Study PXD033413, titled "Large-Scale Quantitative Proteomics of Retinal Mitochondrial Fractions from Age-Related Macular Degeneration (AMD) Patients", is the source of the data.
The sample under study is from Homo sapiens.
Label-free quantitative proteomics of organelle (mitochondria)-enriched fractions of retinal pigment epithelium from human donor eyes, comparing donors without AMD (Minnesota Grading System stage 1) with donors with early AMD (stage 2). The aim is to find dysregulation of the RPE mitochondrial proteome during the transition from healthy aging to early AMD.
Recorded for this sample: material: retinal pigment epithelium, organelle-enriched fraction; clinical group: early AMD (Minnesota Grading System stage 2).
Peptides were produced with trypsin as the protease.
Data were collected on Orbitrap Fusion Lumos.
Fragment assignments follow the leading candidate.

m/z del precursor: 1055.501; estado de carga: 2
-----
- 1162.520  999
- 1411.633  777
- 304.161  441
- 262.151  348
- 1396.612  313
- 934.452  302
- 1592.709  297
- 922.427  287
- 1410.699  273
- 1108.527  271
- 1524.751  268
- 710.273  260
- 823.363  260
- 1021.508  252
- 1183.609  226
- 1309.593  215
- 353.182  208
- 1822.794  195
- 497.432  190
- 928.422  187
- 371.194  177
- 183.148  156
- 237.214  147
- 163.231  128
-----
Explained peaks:
262.151  y2
710.273  y6
823.363  y7
922.427  y8
1021.508  y9
1108.527  y10
1411.633  y13
1524.751  y14
934.452  y17^2
371.194  b3
353.182  b3-18
Peptide matches:
1. ELQSQISDTSVVLSMDN[Deamidated]SR (very strong)
Modified residues: deamidation on N17 | Molecular formula: C85H144N24O36S | Calculated monoisotopic mass: 2108.9896 Da | Intensity explained: 48% | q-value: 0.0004 | Neutral mass: 2108.987 Da | Residues whose order the peaks leave open: E1-L2, S4-Q5, S7-T9, S14-N17, S18-R19